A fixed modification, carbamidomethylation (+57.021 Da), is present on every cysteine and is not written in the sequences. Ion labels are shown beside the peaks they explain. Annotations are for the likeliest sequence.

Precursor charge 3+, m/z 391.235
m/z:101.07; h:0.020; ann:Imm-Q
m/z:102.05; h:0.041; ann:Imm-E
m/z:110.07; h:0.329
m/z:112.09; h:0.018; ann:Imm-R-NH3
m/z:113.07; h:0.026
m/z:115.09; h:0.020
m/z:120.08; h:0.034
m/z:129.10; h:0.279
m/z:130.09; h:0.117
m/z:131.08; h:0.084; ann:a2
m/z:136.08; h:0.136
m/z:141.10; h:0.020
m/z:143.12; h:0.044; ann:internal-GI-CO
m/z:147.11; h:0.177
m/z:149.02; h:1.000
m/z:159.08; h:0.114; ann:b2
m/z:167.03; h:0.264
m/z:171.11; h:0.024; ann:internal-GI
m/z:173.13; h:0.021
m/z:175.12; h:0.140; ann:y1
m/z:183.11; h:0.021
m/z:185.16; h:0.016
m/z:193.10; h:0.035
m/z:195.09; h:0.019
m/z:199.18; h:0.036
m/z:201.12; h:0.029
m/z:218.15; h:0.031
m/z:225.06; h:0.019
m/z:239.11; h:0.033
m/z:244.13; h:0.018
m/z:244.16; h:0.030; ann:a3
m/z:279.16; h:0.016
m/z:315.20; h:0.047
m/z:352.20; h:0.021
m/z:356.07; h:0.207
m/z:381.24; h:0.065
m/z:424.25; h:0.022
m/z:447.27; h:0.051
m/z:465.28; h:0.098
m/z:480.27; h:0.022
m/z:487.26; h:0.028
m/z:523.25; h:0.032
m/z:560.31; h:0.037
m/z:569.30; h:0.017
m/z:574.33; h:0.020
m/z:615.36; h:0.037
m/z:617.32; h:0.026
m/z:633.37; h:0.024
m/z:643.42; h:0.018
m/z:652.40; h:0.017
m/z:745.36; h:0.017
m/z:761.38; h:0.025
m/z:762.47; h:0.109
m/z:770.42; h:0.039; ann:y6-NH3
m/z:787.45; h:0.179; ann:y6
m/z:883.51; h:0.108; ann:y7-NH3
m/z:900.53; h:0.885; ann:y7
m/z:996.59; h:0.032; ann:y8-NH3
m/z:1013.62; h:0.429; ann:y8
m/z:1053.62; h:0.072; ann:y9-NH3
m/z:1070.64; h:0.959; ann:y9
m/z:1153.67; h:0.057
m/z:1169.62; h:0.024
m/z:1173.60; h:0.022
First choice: TGILQEAKRR
Estimated confidence: 99%
Calculated monoisotopic mass: 1170.6833 Da
Cleavages seen: 5 of 9
Source protein: Synaptopodin-2 (SYNPO2, Q9UMS6)
Location: 681-690
Organism: Homo sapiens

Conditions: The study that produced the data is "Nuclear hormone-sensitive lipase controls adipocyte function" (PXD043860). Sample species: Homo sapiens. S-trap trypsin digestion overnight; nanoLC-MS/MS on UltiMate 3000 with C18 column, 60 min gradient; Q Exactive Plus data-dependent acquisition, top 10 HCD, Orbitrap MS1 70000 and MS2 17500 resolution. Protein cleavage by trypsin. The software merged each recognised isotope cluster into one peak at charge 1.